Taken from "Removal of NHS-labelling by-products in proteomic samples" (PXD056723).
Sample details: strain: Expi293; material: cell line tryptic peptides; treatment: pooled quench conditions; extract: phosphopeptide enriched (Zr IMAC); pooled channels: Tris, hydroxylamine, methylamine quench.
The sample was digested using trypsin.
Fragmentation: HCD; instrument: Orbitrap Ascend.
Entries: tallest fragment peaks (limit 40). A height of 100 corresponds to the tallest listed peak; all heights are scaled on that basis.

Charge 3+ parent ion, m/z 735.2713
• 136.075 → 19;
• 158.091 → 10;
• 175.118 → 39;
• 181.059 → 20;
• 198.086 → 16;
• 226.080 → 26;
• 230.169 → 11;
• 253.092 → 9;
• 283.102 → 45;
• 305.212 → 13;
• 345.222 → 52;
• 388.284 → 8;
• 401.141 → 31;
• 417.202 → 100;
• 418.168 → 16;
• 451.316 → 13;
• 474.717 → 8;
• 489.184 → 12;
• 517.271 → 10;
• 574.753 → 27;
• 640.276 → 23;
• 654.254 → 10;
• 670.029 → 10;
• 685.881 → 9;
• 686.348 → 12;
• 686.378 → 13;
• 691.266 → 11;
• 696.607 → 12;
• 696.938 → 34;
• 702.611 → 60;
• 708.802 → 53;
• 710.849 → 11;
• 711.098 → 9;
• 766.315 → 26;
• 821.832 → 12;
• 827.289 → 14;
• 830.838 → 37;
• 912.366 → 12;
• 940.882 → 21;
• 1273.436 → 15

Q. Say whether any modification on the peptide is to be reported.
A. Yes, modified as follows: acetylation on the N-terminus, phosphorylation on S1 and carbamidomethylation on C12.

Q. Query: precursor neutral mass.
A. Neutral mass: 2202.792 Da; formula: (m/z − 1.00728) × 3.

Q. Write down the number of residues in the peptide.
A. 18 residues in total.

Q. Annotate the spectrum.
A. 136.075 Y immonium, 158.091 y1-17, 175.118 y1, 226.080 b2-98, 253.092 int. DH, 283.102 b3-98, 345.222 y3, 417.202 y7^2+, 474.717 y8^2+, 489.184 int. DC[Carbamidomethyl]RG, 517.271 y5, 574.753 y10^2+, 640.276 y11^2+, 702.611 parent-98^3+, 708.802 y12^2+, 766.315 y13^2+, 821.832 y14-18^2+, 827.289 b7-98, 830.838 y14^2+, 912.366 y15^2+, 940.882 y16^2+, 1273.436 b11-98

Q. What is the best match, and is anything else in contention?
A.
1. [Acetyl]-S[Phospho]NGYEDHMAEDC[Carbamidomethyl]RGDIGR - almost certain, 99%

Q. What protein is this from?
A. ELAV-like protein 1 (ELAVL1, Q15717, Homo sapiens), residues 2 to 19.

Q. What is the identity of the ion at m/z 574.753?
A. m/z 574.753 is assigned as y10^2+, that is, the last 10 residues (AEDCRGDIGR), charge 2+.